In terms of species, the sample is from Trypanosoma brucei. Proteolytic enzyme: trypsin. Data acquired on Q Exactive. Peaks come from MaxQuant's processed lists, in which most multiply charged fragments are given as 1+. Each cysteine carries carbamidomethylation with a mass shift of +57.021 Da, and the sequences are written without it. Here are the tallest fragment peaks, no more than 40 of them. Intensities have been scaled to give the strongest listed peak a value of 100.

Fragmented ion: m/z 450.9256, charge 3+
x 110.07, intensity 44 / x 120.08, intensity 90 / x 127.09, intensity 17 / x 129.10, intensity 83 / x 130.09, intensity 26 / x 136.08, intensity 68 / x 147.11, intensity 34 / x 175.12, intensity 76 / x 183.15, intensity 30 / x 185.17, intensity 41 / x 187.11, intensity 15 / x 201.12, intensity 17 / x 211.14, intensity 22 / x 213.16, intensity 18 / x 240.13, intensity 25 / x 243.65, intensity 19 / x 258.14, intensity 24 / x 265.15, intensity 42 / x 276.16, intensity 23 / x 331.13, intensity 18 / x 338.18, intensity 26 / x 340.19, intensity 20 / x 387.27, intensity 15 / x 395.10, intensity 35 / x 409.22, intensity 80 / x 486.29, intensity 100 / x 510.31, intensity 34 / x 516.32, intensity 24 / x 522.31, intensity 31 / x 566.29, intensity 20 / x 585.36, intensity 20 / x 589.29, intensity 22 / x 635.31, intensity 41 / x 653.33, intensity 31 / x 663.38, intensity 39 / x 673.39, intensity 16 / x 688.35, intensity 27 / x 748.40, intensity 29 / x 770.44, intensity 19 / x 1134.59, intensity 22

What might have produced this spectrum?
ISHEVSIVPLEK, confident

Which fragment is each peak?
486.29: y4, 129.10: y1-H2O, 110.07: imm(H), 635.31: b6-H2O, 147.11: y1, 653.33: b6, 748.40: b7-H2O, 338.18: b3, 130.09: y1-NH3, 258.14: y2-H2O, 276.16: y2, 340.19: internal PLE, 585.36: y5, 566.29: b5, 243.65: y4++, 201.12: b2